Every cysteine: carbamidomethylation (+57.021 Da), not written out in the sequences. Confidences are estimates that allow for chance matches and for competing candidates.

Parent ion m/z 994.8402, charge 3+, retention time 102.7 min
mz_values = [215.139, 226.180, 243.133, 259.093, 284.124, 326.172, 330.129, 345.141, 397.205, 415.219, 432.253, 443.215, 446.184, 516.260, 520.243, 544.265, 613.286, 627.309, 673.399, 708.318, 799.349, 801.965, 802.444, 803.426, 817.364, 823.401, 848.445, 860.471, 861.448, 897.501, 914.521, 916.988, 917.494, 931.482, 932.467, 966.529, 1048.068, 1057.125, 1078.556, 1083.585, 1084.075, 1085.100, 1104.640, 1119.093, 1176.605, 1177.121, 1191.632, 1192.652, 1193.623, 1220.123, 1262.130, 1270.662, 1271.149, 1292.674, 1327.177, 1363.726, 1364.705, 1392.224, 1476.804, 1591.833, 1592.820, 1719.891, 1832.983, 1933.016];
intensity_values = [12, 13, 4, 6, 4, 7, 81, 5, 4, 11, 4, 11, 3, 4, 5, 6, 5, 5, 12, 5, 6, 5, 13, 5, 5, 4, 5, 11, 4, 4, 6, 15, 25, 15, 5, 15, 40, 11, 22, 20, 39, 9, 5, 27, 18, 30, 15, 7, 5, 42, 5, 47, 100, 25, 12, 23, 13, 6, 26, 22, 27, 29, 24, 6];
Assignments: 432.253 y3 +REK | 673.399 y5 +LQ | 802.444 y6 +E | 931.482 y7 +E | 1078.556 y8 +F | 1191.632 y9 +L | 1292.674 y10 +T | 1363.726 y11 +A | 1476.804 y12 +L | 1591.833 y13 +D | 1719.891 y14 +Q | 1832.983 y15 +I | 916.988 y15++ | 966.529 y16++ +V | 1048.068 y17++ +Y | 1083.585 y18++ +A | 1119.093 y19++ +A | 1176.605 y20++ +D | 1220.123 y21++ +S | 1270.662 y22++ +T | 1327.177 y23++ +I | 330.129 b3 +AEE | 443.215 b4 +I | 544.265 b5 +T | 817.364 b8 +SDA | 1262.130 y22-NH3++ | 613.286 b6-H2O | 799.349 b8-H2O | 415.219 a4 | 215.139 int(IT) | 243.133 int(EI) | 259.093 int(EE) | 345.141 int(SDAA) | 917.494 y15++ 13C
Proposed sequence: AEEITSDAAYVIQDLATLFEELQREK
Posterior probability: 0.99
Theoretical neutral mass: 2981.4870 Da
Mass error: +4.0 ppm
Matched intensity: 65%
Backbone bonds with an ion: 20 of 25
Organism: Homo sapiens
Observed mass: 2981.499 Da
Order taken from the database: A1-E3, L22-Q23, R24-K26

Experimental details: Sampled organism(s): Homo sapiens. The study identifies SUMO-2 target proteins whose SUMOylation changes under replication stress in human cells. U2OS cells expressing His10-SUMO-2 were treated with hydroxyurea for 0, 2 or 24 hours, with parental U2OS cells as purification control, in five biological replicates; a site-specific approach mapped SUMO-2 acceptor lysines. Recorded for this sample: strain: U2OS; treatment: hydroxyurea; time: 2 h; extract: His10-SUMO-2 conjugate purification (denaturing). Protease for the digest: trypsin. Fragmentation used: HCD.